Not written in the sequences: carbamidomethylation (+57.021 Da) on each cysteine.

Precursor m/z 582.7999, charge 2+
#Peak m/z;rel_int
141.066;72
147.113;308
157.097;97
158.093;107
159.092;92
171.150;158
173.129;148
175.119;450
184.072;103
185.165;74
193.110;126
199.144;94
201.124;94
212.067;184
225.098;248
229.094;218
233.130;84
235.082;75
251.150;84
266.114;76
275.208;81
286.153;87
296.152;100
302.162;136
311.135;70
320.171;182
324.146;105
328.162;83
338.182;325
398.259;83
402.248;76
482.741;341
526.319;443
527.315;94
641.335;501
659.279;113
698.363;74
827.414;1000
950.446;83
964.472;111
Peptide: LSHWDHITR
Estimated confidence: almost certain
PTMs: none | Chemical formula: C52H77N17O14 | Calculated mass: 1163.5836 Da | Precursor error: +1.4 ppm | Explained intensity: 56% | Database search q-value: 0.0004 | From protein: Enoyl-CoA hydratase, mitochondrial (Echs1, P14604) | Taxon: Rattus norvegicus | Neutral mass: 1163.585 Da | Specificity: one end was not made by the enzyme | Order taken from the database: L1-S2, D5-T8
Annotated peaks:
mz,ion
827.414,y(6)
641.335,y(5)
175.119,y(1)
482.741,y(7)^2+
338.182,b(3)
225.098,SH internal
320.171,b(3)-H2O
173.129,a(2)
964.472,y(7)
158.093,y(1)-NH3
324.146,HW internal
296.152,HW-CO internal
201.124,b(2)
159.092,Imm-W
251.150,HI internal

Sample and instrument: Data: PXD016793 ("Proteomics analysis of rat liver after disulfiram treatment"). The analysed material came from Rattus norvegicus. Conditions of this sample: strain: Sprague-Dawley; material: liver; treatment: none (standard diet alone); dose: 0 mg/kg body weight; medium: standard diet; time: 12 weeks. The digesting enzyme was trypsin. Data were collected with HCD fragmentation on Q Exactive.